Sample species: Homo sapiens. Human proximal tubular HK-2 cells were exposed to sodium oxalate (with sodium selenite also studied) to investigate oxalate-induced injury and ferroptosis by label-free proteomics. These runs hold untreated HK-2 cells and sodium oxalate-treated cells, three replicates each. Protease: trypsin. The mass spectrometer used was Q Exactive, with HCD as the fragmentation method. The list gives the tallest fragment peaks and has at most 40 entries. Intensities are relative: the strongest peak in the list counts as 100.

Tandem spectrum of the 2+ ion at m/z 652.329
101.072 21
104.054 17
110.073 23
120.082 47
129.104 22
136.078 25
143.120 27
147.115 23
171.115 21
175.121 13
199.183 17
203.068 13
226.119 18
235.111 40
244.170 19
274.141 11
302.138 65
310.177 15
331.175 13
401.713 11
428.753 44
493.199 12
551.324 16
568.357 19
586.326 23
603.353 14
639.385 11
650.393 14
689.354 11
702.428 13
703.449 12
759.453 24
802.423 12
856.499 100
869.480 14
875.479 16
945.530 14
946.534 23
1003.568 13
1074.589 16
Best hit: DFNNYVAAVYK
Chance of being right: 70%
Observed mass: 1302.643 Da
Fragment matches:
m/z 147.115: y1
m/z 310.177: y2
m/z 551.324: y5
m/z 650.393: y6
m/z 129.104: y1-H2O
m/z 235.111: a2
m/z 120.082: imm F
m/z 136.078: imm Y